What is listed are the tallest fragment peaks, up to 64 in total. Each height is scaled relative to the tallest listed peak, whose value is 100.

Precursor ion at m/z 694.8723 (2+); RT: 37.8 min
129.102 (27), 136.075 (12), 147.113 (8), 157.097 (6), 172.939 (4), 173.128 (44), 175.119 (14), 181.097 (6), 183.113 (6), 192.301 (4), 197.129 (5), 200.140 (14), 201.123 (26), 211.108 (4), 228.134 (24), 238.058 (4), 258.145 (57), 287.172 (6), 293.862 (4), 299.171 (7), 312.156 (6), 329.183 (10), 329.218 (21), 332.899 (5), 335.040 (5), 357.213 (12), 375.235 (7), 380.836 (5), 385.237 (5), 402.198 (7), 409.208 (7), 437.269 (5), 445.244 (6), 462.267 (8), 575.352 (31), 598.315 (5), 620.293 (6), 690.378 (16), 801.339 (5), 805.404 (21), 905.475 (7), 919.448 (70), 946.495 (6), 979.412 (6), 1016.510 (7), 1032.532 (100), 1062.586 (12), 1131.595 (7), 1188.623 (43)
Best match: SLGVLNDDISSLR - near certain, 99%
Molecular formula: C58H101N17O22; Theoretical neutral mass: 1387.7307 Da; Error: -0.5 ppm; Bonds covered: 10 of 12; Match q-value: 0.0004; Protein: Predicted carbohydrate binding protein (Fjoh_4174, A5FC88); Protein positions: 530-542; Cleavage: one end was not made by the enzyme
Labelled peaks:
175.12 → y1
375.24 → y3
462.27 → y4
575.35 → y5
690.38 → y6
805.40 → y7
919.45 → y8
1032.53 → y9
1131.60 → y10
1188.62 → y11
201.12 → b2
258.15 → b3
357.21 → b4
445.24 → y4-NH3
183.11 → b2-H2O
173.13 → a2
329.22 → a4
129.10 → GV-CO internal
157.10 → GV internal
200.14 → LN-CO internal
228.13 → LN internal

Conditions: The sample was prepared from Flavobacterium johnsoniae UW101. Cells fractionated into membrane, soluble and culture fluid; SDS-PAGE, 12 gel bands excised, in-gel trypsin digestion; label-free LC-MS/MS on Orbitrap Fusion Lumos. Sample details: strain: UW101; extract: SDS-PAGE gel bands, trypsin digest. Protease for the digest: trypsin. Mass spectrometer used: Orbitrap Fusion Lumos.